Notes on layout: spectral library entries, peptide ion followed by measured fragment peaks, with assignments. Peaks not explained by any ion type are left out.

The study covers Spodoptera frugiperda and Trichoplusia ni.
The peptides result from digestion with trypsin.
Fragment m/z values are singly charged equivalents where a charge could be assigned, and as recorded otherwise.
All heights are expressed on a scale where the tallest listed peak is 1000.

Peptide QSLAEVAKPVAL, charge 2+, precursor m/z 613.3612
132.102; 375 "y1" | 185.128; 277 "y2-H2O" | 188.103; 328 "a2" | 198.087; 553 "b2-H2O" | 199.072; 303 "b2-NH3" |
203.139; 288 "y2" | 216.098; 603 "b2" | 311.172; 433 "b3-H2O" | 312.154; 609 "b3-NH3" | 329.182; 345 "b3" |
383.194; 392 "b4-NH3" | 399.261; 1000 "y4" | 511.251; 302 "b5-H2O" | 527.356; 279 "y5" | 610.318; 341 "b6-H2O" |
681.353; 361 "b7-H2O"
Confidence: secure

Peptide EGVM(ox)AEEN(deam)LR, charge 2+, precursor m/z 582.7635
158.092; 48 "y1-NH3" | 169.061; 68 "b2-H2O" | 175.119; 282 "y1" | 187.071; 116 "b2" | 191.085; 44 "internal M(ox)A-CO" |
219.080; 34 "internal M(ox)A" | 247.111; 90 "internal VM(ox)" | 268.130; 65 "b3-H2O" | 288.203; 1000 "y2" | 403.231; 94 "y3" |
415.165; 173 "b4-H2O" | 532.273; 100 "y4" | 661.315; 126 "y5" | 732.353; 207 "y6" | 815.390; 165 "y7-CH4SO" |
879.391; 89 "y7" | 1017.477; 45 "y9-H2O"
Confidence: secure